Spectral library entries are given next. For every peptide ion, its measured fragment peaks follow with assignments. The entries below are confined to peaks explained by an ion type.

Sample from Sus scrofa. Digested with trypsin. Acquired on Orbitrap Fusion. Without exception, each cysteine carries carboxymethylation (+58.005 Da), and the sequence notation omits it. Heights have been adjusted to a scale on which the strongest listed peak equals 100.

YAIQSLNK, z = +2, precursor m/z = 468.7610
	129.102: 38 y1-H2O
	130.086: 11 y1-NH3
	136.075: 100 Imm-Y
	207.113: 61 a2
	235.108: 30 b2
	261.154: 15 y2
	461.269: 26 y4
	572.309: 21 y5-NH3
	589.326: 27 y5
	702.415: 52 y6
	773.452: 32 y7
How sure: very strong, 99%

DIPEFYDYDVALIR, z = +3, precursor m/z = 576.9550
	143.120: 3 internal VA-CO
	157.135: 3 internal AL-CO
	158.095: 3 y1-NH3
	171.115: 3 internal VA
	175.121: 22 y1
	185.131: 3 internal AL
	187.110: 9 internal DV-CO
	199.110: 20 internal PE-CO
	199.182: 4 internal LI-CO
	201.126: 82 a2
	215.106: 3 internal DV
	227.105: 45 internal PE
	227.178: 3 internal LI
	229.121: 9 b2
	251.105: 7 internal YD-CO
	271.180: 9 y2-NH3
	279.101: 11 internal YD
	288.206: 13 y2
	374.176: 27 internal PEF
	384.265: 2 y3-NH3
	394.128: 4 internal DYD
	401.291: 40 y3
	426.171: 6 internal FYD
	455.303: 3 y4-NH3
	472.329: 100 y4
	537.237: 7 internal PEFY
	571.398: 52 y5
	652.268: 43 internal PEFYD
	686.425: 35 y6
	815.329: 6 internal PEFYDY
	849.489: 17 y7
	964.515: 17 y8
	1127.578: 14 y9
	1274.645: 20 y10
	1403.682: 4 y11
	1404.686: 5 y11+i
How sure: very strong, 99%